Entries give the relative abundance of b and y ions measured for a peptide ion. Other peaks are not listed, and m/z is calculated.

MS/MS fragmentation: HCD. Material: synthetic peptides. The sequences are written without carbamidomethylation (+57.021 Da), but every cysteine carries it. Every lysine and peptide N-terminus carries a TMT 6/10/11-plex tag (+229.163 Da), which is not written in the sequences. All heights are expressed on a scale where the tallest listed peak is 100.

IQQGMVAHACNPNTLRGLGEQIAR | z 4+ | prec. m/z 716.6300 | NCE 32
175.119 25 y1
343.254 8 b1
487.299 8 y4
547.803 42 b8 2+
583.321 25 b9 2+
636.327 67 y17 3+
656.393 42 b4
660.006 17 y18 3+
663.336 8 b10 2+
673.363 8 y6
674.351 8 b16 3+
693.029 8 y19 3+
693.358 17 b17 3+
712.902 50 y13 2+
720.358 17 b11 2+
769.924 17 y14 2+
787.433 50 b5
835.760 8 b21 3+
849.939 75 y15 2+
885.457 100 y16 2+
953.987 42 y17 2+
957.539 50 b7
989.505 25 y18 2+
1039.040 8 y19 2+

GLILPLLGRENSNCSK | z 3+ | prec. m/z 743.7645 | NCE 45
287.192 56 b1
376.276 23 y1
400.276 100 b2
463.308 16 y2
513.360 95 b3
581.897 1 b9 2+
623.338 12 y3
626.444 76 b4
697.356 1 y10 2+
723.497 5 b5
737.381 7 y4
802.425 7 y12 2+
824.413 8 y5
836.581 15 b6
858.967 2 y13 2+
915.509 2 y14 2+
938.456 5 y6
949.665 3 b7
1006.686 1 b8
1067.499 6 y7
1280.621 2 y9
1603.842 6 y12
1716.926 3 y13

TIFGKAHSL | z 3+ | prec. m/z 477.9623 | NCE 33
110.071 33 imm. H
132.102 3 y1
219.134 9 y2
331.218 3 b1
356.193 5 y3
421.258 2 y6 2+
427.230 1 y4
444.302 6 b2
503.328 33 b5 2+
538.847 100 b6 2+
591.370 2 b3
607.377 17 b7 2+
648.392 1 b4
650.893 1 b8 2+

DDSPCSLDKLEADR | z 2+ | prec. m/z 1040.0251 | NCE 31
175.119 73 y1
290.146 3 y2
345.197 17 b1
361.183 19 y3
460.224 80 b2
490.226 6 y4
547.256 26 b3
603.310 5 y5
738.874 3 b9 2+
766.901 11 y11 2+
795.416 5 b10 2+
804.340 4 b5
810.417 100 y12 2+
867.930 69 y13 2+
891.372 6 b6
952.969 47 b13 2+
960.568 81 y6
1004.456 7 b7
1075.594 8 y7
1119.483 73 b8
1188.679 4 y8
1275.711 5 y9
1476.740 4 b9
1532.794 16 y11
1619.826 30 y12
1718.867 7 b11
1734.853 5 y13
1904.931 18 b13